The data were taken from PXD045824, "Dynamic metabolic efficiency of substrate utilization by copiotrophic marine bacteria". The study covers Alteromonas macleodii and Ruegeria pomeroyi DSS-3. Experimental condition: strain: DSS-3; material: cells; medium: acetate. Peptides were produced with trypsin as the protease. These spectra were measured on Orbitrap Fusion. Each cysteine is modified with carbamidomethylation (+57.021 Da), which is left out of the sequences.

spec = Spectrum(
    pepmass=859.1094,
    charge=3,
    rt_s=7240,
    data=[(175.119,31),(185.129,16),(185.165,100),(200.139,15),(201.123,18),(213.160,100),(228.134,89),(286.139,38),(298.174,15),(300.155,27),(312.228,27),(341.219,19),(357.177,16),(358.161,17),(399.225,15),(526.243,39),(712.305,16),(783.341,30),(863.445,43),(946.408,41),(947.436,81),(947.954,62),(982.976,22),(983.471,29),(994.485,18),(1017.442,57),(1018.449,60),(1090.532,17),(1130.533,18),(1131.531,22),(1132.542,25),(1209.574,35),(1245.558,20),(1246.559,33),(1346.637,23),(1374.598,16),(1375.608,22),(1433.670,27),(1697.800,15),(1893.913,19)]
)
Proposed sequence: LVVADIAPVTYSHSQMPFIEAMR
How sure: 0.99
Runners-up: none
Backbone bonds with an ion: 10 of 22
Protein: Hydrolase, alpha/beta fold family (SPO2943, Q5LPA5)
Assigned peaks:
mz,ion
175.12,y1
863.45,y7
994.49,y8
1209.57,y10
1346.64,y11
1433.67,y12
1893.91,y16
982.98,y17^2+
1132.54,y20^2+
213.16,b2
312.23,b3
185.17,a2
185.13,int. IA
201.12,int. VT
286.14,int. VAD
298.17,int. PVT
300.16,int. ADI
399.23,int. VADI
983.47,y17^2+ isotope